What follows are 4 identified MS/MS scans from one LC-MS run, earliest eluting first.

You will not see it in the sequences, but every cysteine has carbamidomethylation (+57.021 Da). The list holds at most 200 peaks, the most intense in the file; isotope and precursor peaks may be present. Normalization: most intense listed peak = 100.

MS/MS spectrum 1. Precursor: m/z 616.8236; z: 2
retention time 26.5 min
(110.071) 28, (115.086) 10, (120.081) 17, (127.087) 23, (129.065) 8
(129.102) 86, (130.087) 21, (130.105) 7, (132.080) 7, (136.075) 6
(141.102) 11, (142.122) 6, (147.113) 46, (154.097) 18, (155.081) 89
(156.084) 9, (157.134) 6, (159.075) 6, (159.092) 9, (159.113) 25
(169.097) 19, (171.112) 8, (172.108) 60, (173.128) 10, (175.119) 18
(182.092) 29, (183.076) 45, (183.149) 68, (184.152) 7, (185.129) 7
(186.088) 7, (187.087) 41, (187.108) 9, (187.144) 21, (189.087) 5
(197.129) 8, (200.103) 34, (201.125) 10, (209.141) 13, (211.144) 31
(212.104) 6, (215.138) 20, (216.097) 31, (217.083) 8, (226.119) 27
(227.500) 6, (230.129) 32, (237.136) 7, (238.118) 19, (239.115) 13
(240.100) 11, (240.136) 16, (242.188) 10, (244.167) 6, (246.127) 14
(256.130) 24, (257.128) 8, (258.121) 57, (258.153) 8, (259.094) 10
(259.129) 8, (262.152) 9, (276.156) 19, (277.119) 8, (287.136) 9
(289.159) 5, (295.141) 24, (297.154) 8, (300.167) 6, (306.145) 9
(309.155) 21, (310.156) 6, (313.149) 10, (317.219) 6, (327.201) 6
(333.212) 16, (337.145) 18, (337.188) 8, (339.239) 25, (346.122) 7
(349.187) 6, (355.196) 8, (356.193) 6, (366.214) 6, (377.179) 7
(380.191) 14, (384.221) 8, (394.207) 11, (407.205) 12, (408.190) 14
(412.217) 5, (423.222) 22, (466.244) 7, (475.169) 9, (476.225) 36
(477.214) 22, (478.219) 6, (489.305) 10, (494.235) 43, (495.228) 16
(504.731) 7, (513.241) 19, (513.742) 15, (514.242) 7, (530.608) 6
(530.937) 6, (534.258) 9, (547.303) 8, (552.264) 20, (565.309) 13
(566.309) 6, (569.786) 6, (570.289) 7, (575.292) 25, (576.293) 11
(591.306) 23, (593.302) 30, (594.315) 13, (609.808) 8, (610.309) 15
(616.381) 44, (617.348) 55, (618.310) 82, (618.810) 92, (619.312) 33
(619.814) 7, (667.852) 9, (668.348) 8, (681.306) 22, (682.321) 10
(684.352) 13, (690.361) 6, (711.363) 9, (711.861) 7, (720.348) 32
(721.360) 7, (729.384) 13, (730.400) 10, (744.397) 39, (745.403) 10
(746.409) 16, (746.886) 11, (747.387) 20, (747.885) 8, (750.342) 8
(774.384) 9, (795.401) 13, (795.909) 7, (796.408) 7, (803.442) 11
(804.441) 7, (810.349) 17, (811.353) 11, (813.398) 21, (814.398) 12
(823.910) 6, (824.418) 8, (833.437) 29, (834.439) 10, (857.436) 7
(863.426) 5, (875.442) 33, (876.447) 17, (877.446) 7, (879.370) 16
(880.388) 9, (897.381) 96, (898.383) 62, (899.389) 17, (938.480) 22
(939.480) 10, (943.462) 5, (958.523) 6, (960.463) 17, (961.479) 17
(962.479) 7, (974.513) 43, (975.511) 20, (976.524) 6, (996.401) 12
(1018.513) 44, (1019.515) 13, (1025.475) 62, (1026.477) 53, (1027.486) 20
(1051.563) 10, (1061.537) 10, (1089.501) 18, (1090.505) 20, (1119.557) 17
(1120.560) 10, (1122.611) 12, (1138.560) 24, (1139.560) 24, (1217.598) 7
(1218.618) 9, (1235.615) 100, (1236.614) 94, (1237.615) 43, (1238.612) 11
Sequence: ITGQLESLESR
How sure: high, 90%
Could also be: none
Ions assigned:
- y(1), 175.119
- y(2), 262.152
- y(5), 591.306
- y(6), 720.348
- y(7), 833.437
- y(8), 961.479
- y(9), 1018.513
- y(10), 1119.557
- b(2), 215.138
- b(7), 729.384
- b(2)-H2O, 197.129
- b(7)-H2O, 711.363
- a(2), 187.144
- a(3), 244.167
- y(7) isotope, 834.439
- y(8) isotope, 962.479
- y(9) isotope, 1019.515
- y(10) isotope, 1120.560

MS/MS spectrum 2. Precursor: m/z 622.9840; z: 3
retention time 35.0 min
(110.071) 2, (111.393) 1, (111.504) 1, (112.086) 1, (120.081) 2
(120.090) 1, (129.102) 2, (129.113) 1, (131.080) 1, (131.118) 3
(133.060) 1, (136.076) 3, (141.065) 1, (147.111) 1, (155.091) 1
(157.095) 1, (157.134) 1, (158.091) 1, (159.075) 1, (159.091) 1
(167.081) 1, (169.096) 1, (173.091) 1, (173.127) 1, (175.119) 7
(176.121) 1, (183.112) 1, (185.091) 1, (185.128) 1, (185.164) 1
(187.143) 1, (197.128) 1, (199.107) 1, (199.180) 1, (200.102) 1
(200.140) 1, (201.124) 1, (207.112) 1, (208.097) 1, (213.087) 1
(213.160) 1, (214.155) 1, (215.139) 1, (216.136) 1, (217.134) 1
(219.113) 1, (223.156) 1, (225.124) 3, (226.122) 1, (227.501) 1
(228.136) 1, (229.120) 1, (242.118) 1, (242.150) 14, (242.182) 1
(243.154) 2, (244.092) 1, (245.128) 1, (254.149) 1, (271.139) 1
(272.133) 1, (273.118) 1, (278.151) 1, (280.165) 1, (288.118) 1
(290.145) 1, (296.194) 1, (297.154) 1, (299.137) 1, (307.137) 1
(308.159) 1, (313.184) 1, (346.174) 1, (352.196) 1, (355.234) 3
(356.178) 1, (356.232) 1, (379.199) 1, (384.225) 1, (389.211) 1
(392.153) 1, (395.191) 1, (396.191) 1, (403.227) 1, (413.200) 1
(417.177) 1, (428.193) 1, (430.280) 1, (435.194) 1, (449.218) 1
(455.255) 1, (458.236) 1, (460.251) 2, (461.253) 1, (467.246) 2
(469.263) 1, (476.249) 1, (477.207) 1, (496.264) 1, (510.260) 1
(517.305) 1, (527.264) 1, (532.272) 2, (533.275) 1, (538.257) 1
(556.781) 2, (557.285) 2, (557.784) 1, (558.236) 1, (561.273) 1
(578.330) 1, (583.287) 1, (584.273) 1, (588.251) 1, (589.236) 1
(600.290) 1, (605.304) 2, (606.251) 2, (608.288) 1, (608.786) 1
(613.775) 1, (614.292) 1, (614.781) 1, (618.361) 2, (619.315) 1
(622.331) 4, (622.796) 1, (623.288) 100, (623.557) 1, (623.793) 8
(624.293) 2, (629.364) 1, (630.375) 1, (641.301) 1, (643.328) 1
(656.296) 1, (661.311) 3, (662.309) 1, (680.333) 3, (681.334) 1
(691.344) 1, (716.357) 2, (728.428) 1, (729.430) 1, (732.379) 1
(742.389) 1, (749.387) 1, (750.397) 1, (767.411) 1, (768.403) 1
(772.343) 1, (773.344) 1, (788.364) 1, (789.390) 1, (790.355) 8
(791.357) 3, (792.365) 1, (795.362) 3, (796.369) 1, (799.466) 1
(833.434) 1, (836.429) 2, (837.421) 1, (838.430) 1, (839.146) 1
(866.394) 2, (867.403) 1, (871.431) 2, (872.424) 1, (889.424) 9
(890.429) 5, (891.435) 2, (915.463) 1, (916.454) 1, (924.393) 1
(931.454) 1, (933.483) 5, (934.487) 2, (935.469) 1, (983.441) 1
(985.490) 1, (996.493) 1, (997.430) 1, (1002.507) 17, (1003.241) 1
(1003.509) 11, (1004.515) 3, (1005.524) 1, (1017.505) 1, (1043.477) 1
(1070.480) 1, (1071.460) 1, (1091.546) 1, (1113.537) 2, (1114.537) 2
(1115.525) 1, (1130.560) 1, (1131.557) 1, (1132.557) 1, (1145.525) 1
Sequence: ALQAAYGTSAPSMTSAALR
How sure: very high, 99%
Could also be: none
Ions assigned:
- y(1), 175.119
- y(4), 430.280
- y(5), 517.305
- y(6), 618.361
- y(7), 749.387
- y(8), 836.429
- y(9), 933.483
- y(9)²⁺, 467.246
- y(11), 1091.546
- b(2), 185.128
- b(3), 313.184
- b(4), 384.225
- b(5), 455.255
- y(1)-NH3, 158.091
- y(7)-NH3, 732.379
- y(9)-H2O, 915.463
- y(9)-H2O²⁺, 458.236
- b(10)-H2O, 916.454
- a(2), 157.134
- a(4), 356.232
- imm. R-NH3, 112.086
- imm. R, 129.113
- imm. Y, 136.076
- y(1) isotope, 176.121
- y(7) isotope, 750.397
- y(9) isotope, 934.487
Further peaks fit a co-eluting peptide: IQLVEEELDR (2+, m/z 622.33): b(2) 242.150, y(2) 290.145, b(3) 355.234, y(3) 403.227, y(4) 532.272, y(5) 661.311, y(6) 790.355, y(7) 889.424, y(8) 1002.507, y(9) 1130.560

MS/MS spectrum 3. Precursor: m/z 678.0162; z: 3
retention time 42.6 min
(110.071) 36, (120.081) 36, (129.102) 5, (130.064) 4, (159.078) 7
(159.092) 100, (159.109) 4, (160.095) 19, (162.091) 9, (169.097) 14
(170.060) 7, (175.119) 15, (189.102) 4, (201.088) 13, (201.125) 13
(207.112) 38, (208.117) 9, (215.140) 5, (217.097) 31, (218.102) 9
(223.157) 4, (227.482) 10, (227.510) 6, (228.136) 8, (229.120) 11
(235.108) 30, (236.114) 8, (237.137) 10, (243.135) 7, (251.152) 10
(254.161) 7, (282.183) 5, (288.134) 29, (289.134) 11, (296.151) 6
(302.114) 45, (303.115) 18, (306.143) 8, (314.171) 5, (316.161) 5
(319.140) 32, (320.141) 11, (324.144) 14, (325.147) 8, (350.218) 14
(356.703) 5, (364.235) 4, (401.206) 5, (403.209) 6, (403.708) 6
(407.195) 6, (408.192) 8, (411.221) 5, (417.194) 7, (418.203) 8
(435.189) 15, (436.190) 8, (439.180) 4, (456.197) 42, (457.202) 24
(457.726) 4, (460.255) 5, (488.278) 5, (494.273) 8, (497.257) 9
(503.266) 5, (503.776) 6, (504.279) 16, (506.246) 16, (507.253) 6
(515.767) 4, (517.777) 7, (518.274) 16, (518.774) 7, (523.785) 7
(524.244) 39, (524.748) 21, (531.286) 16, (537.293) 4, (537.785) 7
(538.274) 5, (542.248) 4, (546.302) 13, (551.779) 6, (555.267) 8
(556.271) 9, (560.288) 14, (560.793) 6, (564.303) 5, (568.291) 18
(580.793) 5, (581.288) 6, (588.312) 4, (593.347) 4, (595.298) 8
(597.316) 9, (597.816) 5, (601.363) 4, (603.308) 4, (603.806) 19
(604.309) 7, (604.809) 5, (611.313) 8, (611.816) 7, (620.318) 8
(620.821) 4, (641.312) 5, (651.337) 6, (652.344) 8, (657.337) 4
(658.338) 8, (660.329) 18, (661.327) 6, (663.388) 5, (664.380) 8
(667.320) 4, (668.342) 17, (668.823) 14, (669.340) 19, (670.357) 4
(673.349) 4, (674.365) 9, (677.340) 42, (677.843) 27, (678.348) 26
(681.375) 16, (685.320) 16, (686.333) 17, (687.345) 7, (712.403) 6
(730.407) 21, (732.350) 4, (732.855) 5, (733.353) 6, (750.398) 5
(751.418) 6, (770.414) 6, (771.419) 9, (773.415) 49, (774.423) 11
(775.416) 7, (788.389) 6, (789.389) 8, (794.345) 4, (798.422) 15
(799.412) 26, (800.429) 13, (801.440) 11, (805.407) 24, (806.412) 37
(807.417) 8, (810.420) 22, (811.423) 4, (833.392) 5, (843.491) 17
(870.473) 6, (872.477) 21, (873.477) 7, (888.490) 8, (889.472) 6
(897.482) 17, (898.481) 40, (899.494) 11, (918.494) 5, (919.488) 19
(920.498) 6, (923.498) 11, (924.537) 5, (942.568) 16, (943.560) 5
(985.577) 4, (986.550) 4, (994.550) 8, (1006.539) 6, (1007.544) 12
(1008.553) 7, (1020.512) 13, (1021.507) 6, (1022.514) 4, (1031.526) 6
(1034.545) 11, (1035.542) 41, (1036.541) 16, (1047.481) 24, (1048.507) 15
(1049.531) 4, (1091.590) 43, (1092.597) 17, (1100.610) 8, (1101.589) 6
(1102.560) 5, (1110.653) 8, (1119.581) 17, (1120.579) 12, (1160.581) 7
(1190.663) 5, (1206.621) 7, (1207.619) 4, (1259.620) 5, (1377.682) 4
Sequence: RPHDPETVDLVLELQDR
How sure: very high, 99%
Could also be: none
Ions assigned:
- y(1), 175.119
- y(3), 418.203
- y(4), 531.286
- y(5), 660.329
- y(6), 773.415
- y(7), 872.477
- y(8), 985.577
- y(9), 1100.610
- b(2), 254.161
- b(4), 506.246
- b(5), 603.308
- b(6), 732.350
- b(7), 833.392
- b(7)²⁺, 417.194
- b(9), 1047.481
- b(9)²⁺, 524.244
- b(10), 1160.581
- b(10)²⁺, 580.793
- b(11), 1259.620
- y(3)-NH3²⁺, 201.088
- b(2)-NH3, 237.137
- b(7)-H2O²⁺, 408.192
- b(8)-H2O²⁺, 457.726
- b(14)-NH3²⁺, 799.412
- imm. H, 110.071
- b(4) isotope, 507.253
- b(9)²⁺ isotope, 524.748
- y(5) isotope, 661.327
- y(6) isotope, 774.423
- y(7) isotope, 873.477
Further peaks fit a co-eluting peptide: KISSVQSIVPALEIANAHR (3+, m/z 678.39): y(4) 497.257, y(5) 568.291, y(6) 681.375, b(7) 730.407, y(7) 810.420, b(8) 843.491, y(8) 923.498, y(10) 1091.590, b(11) 1110.653, y(11) 1190.663

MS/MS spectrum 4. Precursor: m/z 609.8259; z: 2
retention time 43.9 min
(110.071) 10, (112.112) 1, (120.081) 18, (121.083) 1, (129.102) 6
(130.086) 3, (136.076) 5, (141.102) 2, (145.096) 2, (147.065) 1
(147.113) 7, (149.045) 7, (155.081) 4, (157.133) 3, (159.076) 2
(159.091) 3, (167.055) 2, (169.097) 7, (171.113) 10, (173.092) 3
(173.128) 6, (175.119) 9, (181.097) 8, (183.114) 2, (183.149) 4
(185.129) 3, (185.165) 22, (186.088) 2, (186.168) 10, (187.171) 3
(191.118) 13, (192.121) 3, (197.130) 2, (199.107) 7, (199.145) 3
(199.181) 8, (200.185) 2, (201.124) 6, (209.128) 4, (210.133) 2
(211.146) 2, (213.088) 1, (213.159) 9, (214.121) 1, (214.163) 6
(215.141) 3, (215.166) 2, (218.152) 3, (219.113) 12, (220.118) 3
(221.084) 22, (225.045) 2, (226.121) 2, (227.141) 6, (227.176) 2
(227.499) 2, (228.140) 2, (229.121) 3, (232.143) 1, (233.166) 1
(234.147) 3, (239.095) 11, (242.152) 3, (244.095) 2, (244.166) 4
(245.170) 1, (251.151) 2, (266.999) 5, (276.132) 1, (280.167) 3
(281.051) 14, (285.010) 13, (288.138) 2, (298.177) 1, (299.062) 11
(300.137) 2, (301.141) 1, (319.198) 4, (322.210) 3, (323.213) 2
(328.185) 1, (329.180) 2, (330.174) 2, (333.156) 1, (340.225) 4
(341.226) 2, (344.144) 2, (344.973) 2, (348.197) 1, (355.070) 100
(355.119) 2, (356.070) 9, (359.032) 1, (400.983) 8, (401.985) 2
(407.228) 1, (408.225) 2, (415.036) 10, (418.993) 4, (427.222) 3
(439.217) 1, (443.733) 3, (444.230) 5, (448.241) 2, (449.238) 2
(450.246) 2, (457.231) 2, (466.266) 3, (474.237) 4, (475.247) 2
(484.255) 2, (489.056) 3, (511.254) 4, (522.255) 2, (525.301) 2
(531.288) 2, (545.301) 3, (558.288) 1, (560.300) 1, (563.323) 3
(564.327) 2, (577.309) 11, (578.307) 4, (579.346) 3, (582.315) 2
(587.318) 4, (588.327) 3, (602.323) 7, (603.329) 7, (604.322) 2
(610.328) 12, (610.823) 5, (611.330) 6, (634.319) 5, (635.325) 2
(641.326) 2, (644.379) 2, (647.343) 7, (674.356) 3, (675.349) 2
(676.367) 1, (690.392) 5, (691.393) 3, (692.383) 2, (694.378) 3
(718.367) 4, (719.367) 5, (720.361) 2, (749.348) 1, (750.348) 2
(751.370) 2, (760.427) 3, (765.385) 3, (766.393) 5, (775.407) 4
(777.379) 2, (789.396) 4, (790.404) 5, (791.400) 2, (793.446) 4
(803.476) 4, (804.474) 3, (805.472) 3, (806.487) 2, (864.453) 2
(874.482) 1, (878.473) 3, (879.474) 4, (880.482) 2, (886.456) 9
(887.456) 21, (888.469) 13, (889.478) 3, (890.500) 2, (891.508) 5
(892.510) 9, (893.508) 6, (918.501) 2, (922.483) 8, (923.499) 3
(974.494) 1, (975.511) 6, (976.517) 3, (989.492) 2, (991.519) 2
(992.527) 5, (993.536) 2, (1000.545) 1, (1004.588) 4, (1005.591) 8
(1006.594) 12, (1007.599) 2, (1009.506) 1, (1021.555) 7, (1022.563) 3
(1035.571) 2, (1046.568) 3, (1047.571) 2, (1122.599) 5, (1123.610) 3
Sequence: ATAGDLLPSAFR
How sure: high, 90%
Could also be: none
Ions assigned:
- y(1), 175.119
- y(5), 577.309
- y(6), 690.392
- y(7), 803.476
- y(8), 918.501
- y(10), 1046.568
- b(2), 173.092
- b(2)-H2O, 155.081
- b(3)-H2O, 226.121
- b(6)-H2O, 511.254
- a(2), 145.096
- imm. F, 120.081
- imm. F isotope, 121.083
- y(5) isotope, 578.307
- y(6) isotope, 691.393
- y(7) isotope, 804.474
- y(7) 2nd isotope, 805.472
- y(10) isotope, 1047.571

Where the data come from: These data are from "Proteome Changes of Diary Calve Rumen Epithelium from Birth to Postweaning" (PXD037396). The biological source of the sample is Bos taurus. Conditions of this sample: strain: Holstein; material: rumen epithelium. Peptides were generated by digestion with trypsin. Run on Q Exactive HF, fragmented with HCD.